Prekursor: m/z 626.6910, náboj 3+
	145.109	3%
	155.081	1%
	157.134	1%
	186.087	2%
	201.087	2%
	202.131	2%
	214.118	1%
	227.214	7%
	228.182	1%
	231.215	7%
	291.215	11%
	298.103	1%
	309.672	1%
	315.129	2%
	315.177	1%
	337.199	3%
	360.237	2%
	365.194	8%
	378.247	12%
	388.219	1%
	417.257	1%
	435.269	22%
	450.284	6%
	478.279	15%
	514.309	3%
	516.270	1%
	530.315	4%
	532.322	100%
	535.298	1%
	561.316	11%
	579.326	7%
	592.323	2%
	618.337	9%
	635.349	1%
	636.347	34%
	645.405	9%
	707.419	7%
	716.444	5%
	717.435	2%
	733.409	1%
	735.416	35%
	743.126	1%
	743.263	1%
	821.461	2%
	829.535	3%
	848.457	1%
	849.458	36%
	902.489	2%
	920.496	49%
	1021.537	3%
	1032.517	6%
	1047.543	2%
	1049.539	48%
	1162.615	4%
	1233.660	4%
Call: (itraq4)-GYLTGVNAEIALPGSK(itraq4), probability 99%
Molecular formula: C79[13C]6H140N20[15N]2O25
Monoisotopic mass: 1877.0502 Da
Matched intensity: 92%
Observed mass: 1877.051 Da
Peaks accounted for: y1 291.215, y2 378.247, y3 435.269, y4 532.322, y5 645.405, y6 716.444, y7 829.535, b1 202.131, b2 365.194, b3 478.279, b4 579.326, b5 636.347, b6 735.416, b7 849.458, b8 920.496, b9 1049.539, b10 1162.615, b11 1233.660, y2-18 360.237, y3-18 417.257, y4-18 514.309, b4-18 561.316, b5-18 618.337, b8-18 902.489, b9-17 1032.517, a2 337.199, a3 450.284, a6 707.419, a7 821.461, a9 1021.537, PG internal 155.081, NA internal 186.087, AE internal 201.087, VN internal 214.118, NAE internal 315.129, tag ion 145.109

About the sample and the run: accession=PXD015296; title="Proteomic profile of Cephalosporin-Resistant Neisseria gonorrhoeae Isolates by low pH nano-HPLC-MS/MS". The sample comes from Neisseria gonorrhoeae. Conditions of this sample: material: cells; medium: GC agar; time: 20 h growth; extract: whole-cell lysate, tryptic peptides; itraq channels: reference strain ATCC 49226 (114) and three cephalosporin-resistant clinical isolates (115, 116, 117). Cleavage enzyme: trypsin. Measured on Q Exactive.